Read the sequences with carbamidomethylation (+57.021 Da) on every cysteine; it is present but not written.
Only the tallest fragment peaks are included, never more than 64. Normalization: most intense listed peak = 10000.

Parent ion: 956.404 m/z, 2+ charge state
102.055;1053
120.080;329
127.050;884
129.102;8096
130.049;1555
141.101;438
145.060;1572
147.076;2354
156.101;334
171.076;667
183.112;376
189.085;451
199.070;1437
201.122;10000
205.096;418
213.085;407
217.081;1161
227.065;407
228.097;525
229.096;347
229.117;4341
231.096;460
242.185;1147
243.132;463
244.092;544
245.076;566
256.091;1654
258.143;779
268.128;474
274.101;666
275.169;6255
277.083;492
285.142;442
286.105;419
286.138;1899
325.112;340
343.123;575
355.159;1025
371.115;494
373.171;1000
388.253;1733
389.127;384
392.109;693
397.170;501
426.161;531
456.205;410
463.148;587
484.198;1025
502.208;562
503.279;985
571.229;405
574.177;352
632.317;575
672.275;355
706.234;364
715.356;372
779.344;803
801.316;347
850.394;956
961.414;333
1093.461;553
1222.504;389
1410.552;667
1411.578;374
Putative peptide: DIGSESTEDQAM(+15.99)EDIKQ
Probability: 99%
Modified residues: oxidation on M12; Elemental formula: C75H122N20O36S; Bond coverage: 10 of 16; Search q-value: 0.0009; Protein: Alpha-S1-casein (CSN1S1, P02662); Protein positions: 58-74; Termini: one end was not made by the enzyme; Residues whose order the peaks leave open: D1-I2, S6-Q10, A11-M12
Marked peaks: 201.12 a2; 275.17 y2; 229.12 b2; 147.08 y1; 286.14 b3; 388.25 y3; 256.09 int GSE-H2O; 145.06 int GS; 130.05 y1-NH3; 199.07 int SE-H2O; 217.08 int SE; 242.19 int IK; 102.06 immonium E; 355.16 b4-H2O; 484.20 b5-H2O; 373.17 b4; 503.28 y4; 850.39 y7; 127.05 int GS-H2O; 258.14 a3; 392.11 int M(+15.99)ED; 171.08 int ST-H2O; 274.10 int GSE; 463.15 int AM(+15.99)ED; 632.32 y5; 245.08 int ED; 502.21 b5; 244.09 int DQ; 277.08 int M(+15.99)E; 268.13 b3-H2O; 231.10 int TE; 189.09 int ST; 213.09 int TE-H2O; 227.07 int ED-H2O; 571.23 b6-H2O; 715.36 y6-CH4SO; 672.28 b7-H2O; 801.32 b8-H2O; 961.41 y8-NH3

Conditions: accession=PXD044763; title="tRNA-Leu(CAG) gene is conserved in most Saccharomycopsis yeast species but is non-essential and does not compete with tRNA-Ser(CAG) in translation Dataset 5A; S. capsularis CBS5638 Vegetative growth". This sample is of Saccharomycopsis capsularis origin. Conditions of this sample: strain: CBS5638; material: cells; time: 3 days (vegetative growth); medium: YPD agar. Peptides were produced with trypsin as the protease. Measured on Q Exactive (HCD).